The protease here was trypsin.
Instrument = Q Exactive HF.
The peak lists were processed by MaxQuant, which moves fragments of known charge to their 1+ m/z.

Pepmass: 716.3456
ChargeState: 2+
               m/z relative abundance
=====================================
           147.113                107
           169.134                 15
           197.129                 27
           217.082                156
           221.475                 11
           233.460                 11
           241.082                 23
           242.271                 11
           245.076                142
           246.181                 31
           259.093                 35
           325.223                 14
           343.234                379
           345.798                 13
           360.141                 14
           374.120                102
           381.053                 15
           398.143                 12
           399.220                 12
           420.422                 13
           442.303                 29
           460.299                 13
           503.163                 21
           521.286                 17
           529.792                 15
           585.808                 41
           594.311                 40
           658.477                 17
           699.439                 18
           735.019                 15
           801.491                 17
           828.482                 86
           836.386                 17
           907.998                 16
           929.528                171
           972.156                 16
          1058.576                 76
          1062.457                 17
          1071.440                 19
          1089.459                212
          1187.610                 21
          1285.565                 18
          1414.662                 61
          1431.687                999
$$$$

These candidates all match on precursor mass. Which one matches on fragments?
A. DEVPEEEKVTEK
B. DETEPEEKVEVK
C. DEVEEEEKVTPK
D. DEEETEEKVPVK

Candidate D. A count of matched b and y ions gives 5 for A, 6 for B, 5 for C and 15 for D.

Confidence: 0.99
Assignments: 147.113 -> y1 | 246.181 -> y2 | 343.234 -> y3 | 442.303 -> y4 | 699.439 -> y6 | 828.482 -> y7 | 929.528 -> y8 | 1058.576 -> y9 | 529.792 -> y9^2 | 1187.610 -> y10 | 594.311 -> y10^2 | 245.076 -> b2 | 374.120 -> b3 | 503.163 -> b4 | 1089.459 -> b9 | 325.223 -> y3-H2O | 1071.440 -> b9-H2O | 217.082 -> a2 | 1431.687 -> precursor | 169.134 -> VP-CO internal | 197.129 -> VP internal | 241.082 -> EE-H2O internal | 259.093 -> EE internal | 360.141 -> EET internal